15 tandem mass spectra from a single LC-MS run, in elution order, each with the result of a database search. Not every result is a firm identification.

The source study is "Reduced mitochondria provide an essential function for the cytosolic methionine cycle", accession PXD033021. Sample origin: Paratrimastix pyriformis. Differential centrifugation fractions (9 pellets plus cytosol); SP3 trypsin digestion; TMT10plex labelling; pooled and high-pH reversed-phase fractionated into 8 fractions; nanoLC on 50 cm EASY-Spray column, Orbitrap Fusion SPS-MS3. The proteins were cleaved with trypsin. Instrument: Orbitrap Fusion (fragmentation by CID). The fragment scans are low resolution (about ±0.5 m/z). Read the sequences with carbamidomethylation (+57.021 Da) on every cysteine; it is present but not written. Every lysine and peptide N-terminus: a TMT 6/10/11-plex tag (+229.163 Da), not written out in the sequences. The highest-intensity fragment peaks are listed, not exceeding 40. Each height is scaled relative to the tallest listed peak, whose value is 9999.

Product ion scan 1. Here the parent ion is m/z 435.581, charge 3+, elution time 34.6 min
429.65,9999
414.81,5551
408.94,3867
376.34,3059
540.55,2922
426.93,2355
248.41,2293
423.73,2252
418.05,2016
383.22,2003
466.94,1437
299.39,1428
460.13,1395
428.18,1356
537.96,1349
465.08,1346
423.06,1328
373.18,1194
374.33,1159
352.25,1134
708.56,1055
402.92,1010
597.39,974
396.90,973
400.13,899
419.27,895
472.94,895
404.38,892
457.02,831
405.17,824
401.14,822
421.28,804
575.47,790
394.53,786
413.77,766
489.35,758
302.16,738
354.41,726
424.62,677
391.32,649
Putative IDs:
#1 APAAPAHSPTR - speculative
Measured neutral mass: 1303.721 Da
Fragment assignments:
| m/z | ion |
|---|---|
| 373.18 | y3 |
| 460.13 | y4 |
| 597.39 | y5 |
| 299.39 | y5++ |
| 383.22 | y7++ |
| 540.55 | b4 |
| 708.56 | b6 |
| 466.94 | b8++ |
| 429.65 | parent-H2O+++ |

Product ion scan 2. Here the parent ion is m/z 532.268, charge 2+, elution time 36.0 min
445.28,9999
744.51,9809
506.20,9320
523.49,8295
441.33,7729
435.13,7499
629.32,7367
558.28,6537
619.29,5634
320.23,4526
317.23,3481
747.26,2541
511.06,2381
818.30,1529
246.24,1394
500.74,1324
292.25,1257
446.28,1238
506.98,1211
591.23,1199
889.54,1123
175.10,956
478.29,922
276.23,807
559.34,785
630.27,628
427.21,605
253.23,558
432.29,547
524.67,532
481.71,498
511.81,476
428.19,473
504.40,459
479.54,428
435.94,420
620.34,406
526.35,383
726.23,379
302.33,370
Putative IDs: none found
Measured neutral mass: 1062.521 Da

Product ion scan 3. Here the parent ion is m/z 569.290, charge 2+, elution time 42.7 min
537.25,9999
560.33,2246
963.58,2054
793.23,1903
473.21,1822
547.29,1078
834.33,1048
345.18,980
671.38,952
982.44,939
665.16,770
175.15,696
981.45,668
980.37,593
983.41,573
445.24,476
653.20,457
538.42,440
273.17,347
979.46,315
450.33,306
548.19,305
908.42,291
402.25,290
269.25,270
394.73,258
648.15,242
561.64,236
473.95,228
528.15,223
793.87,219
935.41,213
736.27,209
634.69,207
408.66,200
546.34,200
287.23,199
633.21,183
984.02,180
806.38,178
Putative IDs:
#1 DGAPTYER - good
Measured neutral mass: 1136.565 Da
Fragment assignments:
| m/z | ion |
|---|---|
| 175.15 | y1 |
| 736.27 | y6 |
| 793.23 | y7 |
| 345.18 | b1 |
| 402.25 | b2 |
| 473.21 | b3 |
| 671.38 | b5 |
| 834.33 | b6 |
| 963.58 | b7 |
| 445.24 | a3 |
| 935.41 | a7 |
| 560.33 | parent-H2O++ |

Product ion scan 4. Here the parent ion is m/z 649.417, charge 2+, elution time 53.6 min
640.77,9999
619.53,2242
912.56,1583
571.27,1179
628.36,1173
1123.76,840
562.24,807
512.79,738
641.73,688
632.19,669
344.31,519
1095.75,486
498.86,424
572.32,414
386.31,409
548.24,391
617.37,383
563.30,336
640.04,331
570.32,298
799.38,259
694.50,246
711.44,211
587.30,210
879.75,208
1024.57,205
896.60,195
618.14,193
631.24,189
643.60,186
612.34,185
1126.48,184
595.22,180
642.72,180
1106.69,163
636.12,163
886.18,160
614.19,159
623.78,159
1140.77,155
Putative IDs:
#1 RLLVGQQVR - good
Measured neutral mass: 1296.819 Da
Fragment assignments:
| m/z | ion |
|---|---|
| 587.30 | y5 |
| 799.38 | y7 |
| 912.56 | y8 |
| 386.31 | b1 |
| 711.44 | b4 |
| 896.60 | b6 |
| 1024.57 | b7 |
| 1123.76 | b8 |
| 562.24 | b8++ |
| 570.32 | y5-NH3 |
| 694.50 | b4-NH3 |
| 1095.75 | a8 |
| 640.77 | parent-H2O++ |

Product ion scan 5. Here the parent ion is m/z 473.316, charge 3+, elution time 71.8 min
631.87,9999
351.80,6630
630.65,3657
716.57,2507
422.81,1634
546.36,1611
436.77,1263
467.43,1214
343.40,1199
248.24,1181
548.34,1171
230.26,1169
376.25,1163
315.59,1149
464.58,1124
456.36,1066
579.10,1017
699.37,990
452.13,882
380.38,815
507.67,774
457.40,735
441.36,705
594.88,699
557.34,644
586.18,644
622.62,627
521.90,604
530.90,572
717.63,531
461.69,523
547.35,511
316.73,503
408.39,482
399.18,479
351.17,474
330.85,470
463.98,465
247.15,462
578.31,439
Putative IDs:
#1 KDGLGLK - tentative
Measured neutral mass: 1416.926 Da
Fragment assignments:
| m/z | ion |
|---|---|
| 376.25 | y1 |
| 546.36 | y3 |
| 716.57 | y5 |
| 351.80 | b2++ |
| 380.38 | b3++ |
| 436.77 | b4++ |
| 521.90 | b6++ |
| 456.36 | b5-H2O++ |
| 467.43 | parent-H2O+++ |
| 547.35 | y3 isotope |
| 717.63 | y5 isotope |

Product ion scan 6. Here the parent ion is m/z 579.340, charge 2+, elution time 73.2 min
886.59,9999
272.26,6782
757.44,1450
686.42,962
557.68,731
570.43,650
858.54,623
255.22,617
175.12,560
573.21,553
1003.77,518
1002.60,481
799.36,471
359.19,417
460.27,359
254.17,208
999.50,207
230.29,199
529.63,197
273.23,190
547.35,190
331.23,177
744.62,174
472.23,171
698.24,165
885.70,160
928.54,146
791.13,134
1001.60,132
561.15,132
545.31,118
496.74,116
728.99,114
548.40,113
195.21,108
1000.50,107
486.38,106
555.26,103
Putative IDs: unassigned
Measured neutral mass: 1156.665 Da

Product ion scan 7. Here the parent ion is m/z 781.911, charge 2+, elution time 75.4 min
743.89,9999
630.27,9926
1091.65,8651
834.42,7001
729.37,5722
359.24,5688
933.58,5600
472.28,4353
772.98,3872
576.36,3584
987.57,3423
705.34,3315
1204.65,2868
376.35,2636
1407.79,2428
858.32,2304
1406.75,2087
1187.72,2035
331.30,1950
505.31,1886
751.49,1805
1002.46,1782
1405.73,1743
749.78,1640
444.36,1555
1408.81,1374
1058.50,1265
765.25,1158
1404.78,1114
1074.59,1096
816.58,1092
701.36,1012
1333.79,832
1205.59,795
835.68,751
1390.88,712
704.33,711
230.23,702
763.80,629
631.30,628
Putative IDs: unknown
Measured neutral mass: 1561.807 Da

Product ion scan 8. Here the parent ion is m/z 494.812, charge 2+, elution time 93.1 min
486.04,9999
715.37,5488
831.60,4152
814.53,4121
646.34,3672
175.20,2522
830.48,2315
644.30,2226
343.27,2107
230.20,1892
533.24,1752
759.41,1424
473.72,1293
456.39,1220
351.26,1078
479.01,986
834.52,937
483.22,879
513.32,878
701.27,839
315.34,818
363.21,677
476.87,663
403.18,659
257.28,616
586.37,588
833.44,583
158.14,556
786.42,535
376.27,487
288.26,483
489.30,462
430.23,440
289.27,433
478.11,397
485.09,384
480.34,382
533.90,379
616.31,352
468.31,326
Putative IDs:
#1 LIGMAVR - fair
#2 LLGMAVR - speculative
These differ only by I and L, which have the same mass.
Measured neutral mass: 987.609 Da
Fragment assignments (best match):
| m/z | ion |
|---|---|
| 175.20 | y1 |
| 533.24 | y5 |
| 646.34 | y6 |
| 343.27 | b1 |
| 456.39 | b2 |
| 513.32 | b3 |
| 644.30 | b4 |
| 715.37 | b5 |
| 814.53 | b6 |
| 158.14 | y1-NH3 |
| 616.31 | a4 |
| 786.42 | a6 |
| 486.04 | parent-H2O++ |

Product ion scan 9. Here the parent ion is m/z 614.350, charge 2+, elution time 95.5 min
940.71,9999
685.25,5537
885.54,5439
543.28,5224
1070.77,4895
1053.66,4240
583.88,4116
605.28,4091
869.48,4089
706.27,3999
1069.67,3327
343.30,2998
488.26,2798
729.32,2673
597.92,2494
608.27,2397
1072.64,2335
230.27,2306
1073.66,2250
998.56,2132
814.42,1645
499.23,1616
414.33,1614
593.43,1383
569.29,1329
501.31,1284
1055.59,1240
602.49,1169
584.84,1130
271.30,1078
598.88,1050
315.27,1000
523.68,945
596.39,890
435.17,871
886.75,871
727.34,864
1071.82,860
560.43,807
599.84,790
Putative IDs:
#1 LAEYYALR - firm
Measured neutral mass: 1226.685 Da
Fragment assignments:
| m/z | ion |
|---|---|
| 685.25 | y5 |
| 814.42 | y6 |
| 885.54 | y7 |
| 343.30 | b1 |
| 414.33 | b2 |
| 543.28 | b3 |
| 706.27 | b4 |
| 869.48 | b5 |
| 940.71 | b6 |
| 1053.66 | b7 |
| 315.27 | a1 |
| 605.28 | parent-H2O++ |

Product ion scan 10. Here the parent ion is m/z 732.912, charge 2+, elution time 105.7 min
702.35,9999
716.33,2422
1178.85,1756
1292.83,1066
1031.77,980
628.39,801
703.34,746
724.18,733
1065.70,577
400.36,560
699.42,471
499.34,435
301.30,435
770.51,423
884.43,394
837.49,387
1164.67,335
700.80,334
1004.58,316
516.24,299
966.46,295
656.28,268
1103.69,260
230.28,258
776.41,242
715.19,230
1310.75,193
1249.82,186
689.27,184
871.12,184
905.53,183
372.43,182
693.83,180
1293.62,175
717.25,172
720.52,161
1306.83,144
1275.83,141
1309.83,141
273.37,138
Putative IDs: not identified
Measured neutral mass: 1463.809 Da

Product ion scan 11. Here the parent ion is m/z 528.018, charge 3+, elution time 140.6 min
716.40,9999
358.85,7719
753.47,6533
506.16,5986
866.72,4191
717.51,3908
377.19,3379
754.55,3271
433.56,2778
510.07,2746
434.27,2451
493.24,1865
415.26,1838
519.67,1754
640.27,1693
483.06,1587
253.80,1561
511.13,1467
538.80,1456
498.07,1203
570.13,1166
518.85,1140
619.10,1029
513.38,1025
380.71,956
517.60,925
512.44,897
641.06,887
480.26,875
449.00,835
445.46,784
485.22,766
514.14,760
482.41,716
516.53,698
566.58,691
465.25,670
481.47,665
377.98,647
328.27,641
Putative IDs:
#1 IALLLLPLPPHR - good
Measured neutral mass: 1581.032 Da
Fragment assignments:
| m/z | ion |
|---|---|
| 506.16 | y4 |
| 253.80 | y4++ |
| 619.10 | y5 |
| 716.40 | y6 |
| 358.85 | y6++ |
| 415.26 | y7++ |
| 640.27 | b4 |
| 753.47 | b5 |
| 377.19 | b5++ |
| 866.72 | b6 |
| 434.27 | b6++ |
| 482.41 | b7++ |
| 538.80 | b8++ |
| 717.51 | y6 isotope |
| 754.55 | b5 isotope |

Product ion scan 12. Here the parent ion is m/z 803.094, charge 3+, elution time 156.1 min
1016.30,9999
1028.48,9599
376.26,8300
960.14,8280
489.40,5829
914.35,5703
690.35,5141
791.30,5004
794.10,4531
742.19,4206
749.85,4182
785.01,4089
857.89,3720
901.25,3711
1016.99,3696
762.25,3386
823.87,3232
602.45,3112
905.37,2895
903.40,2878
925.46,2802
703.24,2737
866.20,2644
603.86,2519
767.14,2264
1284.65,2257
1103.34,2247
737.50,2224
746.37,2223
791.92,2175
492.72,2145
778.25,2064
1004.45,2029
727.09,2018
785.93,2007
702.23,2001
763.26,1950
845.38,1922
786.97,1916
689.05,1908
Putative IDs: no reliable match
Measured neutral mass: 2406.260 Da

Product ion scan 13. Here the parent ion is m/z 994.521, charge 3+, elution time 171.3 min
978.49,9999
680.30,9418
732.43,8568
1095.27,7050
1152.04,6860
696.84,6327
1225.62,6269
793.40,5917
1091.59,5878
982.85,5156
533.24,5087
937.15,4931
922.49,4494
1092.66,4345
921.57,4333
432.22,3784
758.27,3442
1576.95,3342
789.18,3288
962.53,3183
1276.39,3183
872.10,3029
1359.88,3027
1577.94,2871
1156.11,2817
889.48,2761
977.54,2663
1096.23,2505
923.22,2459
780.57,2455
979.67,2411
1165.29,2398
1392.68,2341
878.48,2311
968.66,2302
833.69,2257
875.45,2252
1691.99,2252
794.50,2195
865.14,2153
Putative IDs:
#1 ITNSLFEDNEALGGSILGGALFTDAAR - good
Measured neutral mass: 2980.541 Da
Fragment assignments:
| m/z | ion |
|---|---|
| 432.22 | y4 |
| 533.24 | y5 |
| 680.30 | y6 |
| 793.40 | y7 |
| 921.57 | y9 |
| 978.49 | y10 |
| 1091.59 | y11 |
| 1392.68 | b10 |
| 889.48 | b15++ |
| 1095.27 | b20++ |
| 1152.04 | b21++ |
| 1225.62 | b22++ |
| 937.15 | b16-H2O++ |
| 1359.88 | b25-H2O++ |
| 794.50 | y7 isotope |
| 979.67 | y10 isotope |
| 1092.66 | y11 isotope |

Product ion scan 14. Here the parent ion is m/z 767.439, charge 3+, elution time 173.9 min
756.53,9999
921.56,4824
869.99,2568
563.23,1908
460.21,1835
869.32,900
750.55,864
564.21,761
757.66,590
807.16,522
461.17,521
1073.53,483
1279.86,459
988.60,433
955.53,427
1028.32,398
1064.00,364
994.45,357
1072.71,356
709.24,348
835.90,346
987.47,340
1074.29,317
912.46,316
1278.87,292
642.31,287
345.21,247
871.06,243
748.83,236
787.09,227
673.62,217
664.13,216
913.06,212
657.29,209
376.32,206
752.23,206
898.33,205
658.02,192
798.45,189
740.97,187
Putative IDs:
#1 DDPLQLVFRPLVDGLFAR - fair
Measured neutral mass: 2299.295 Da
Fragment assignments:
| m/z | ion |
|---|---|
| 563.23 | y5 |
| 987.47 | y9 |
| 345.21 | b1 |
| 460.21 | b2 |
| 798.45 | b5 |
| 657.29 | b9++ |
| 869.32 | b13++ |
| 1028.32 | b16++ |
| 642.31 | a4 |
| 461.17 | b2 isotope |
| 564.21 | y5 isotope |

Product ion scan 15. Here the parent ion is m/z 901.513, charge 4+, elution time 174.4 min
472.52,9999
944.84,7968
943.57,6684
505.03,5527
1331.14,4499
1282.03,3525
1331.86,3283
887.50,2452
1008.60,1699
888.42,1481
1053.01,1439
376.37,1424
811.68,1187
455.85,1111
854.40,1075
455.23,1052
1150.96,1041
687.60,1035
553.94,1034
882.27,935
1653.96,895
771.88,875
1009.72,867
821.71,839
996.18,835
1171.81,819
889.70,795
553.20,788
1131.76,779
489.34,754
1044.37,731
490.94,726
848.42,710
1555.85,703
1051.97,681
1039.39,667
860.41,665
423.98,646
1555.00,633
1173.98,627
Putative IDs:
#1 IHVAGSDVPPPLTSFQDLTNLEVPPFLLK - good
Measured neutral mass: 3602.023 Da
Fragment assignments:
| m/z | ion |
|---|---|
| 376.37 | y1 |
| 489.34 | y2 |
| 423.98 | y5++ |
| 943.57 | y6 |
| 472.52 | y6++ |
| 1171.81 | y8 |
| 455.23 | b7++ |
| 1008.60 | b8 |
| 505.03 | b8++ |
| 553.20 | b9++ |
| 996.18 | b17++ |
| 1053.01 | b18++ |
| 1331.14 | b23++ |
| 1009.72 | b8 isotope |